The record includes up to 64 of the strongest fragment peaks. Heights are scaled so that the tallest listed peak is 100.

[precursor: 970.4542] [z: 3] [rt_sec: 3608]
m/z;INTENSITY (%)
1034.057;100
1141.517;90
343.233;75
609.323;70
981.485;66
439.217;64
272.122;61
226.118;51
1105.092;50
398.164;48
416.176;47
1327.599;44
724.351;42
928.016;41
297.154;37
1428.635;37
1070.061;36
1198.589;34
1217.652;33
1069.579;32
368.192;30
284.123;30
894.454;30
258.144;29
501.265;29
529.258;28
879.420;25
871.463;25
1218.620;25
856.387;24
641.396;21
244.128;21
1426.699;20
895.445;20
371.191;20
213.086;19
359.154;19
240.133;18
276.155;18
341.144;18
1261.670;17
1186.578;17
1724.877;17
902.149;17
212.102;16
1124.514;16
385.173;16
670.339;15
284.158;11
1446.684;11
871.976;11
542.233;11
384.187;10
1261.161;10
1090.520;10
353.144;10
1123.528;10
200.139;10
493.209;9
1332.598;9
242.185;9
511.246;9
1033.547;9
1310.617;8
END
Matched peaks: 276.16 -> y2+; 439.22 -> y3+; 609.32 -> y5+; 724.35 -> y6+; 894.45 -> y8+; 981.49 -> y9+; 1141.52 -> y10+; 1327.60 -> y11+; 1428.64 -> y12+; 856.39 -> y15++; 272.12 -> b2+; 359.15 -> b3+; 416.18 -> b4+; 529.26 -> b5+; 1198.59 -> b12+; 258.14 -> y2-H2O+; 1310.62 -> y25-H2O++; 341.14 -> b3-H2O+; 398.16 -> b4-H2O+; 511.25 -> b5-H2O+; 244.13 -> a2+; 501.27 -> a5+; 212.10 -> internal GGP; 242.19 -> internal LK; 284.12 -> internal PGE; 385.17 -> internal PGET
Peptide candidates:
1. (+57.02)-VDSGLKPLC(+57.02)GGGPGETWC(+57.02)SGLDGLYEK - 65%
2. VD(+57.02)SGLKPLC(+57.02)GGGPGETWC(+57.02)SGLDGLYEK - 5%
3. something else - 30%
Observed mass: 2908.341 Da

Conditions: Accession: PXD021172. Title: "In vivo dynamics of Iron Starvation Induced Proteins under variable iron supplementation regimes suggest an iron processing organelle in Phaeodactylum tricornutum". Organism of origin: Phaeodactylum tricornutum. Recorded for this sample: material: cells. Proteolysis was carried out with trypsin. Instrument: Q Exactive Plus.